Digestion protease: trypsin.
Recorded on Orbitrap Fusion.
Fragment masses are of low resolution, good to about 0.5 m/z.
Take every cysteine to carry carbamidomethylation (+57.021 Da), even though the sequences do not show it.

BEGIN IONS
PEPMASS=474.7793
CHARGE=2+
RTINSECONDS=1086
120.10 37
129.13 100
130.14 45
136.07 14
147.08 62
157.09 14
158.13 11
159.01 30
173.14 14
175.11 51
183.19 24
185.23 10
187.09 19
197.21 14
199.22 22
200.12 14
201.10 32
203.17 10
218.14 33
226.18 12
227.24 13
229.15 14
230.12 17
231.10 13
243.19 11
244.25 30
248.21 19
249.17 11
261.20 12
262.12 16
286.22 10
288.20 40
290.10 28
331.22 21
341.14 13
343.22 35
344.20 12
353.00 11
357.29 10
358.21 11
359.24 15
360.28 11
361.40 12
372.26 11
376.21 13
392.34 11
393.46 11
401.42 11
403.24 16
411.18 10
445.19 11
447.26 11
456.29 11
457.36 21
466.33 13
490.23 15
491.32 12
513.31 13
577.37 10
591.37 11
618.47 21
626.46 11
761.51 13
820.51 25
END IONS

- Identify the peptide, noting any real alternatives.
  KNDLFIAK (confidence 0.99)

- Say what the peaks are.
  120.10 -> Imm-F; 129.13 -> y1-H2O+; 147.08 -> y1+; 201.10 -> y2-NH3+; 218.14 -> y2+; 226.18 -> b2-NH3+; 243.19 -> b2+; 331.22 -> y3+; 341.14 -> b3-NH3+; 358.21 -> b3+; 591.37 -> y5+; 820.51 -> y7+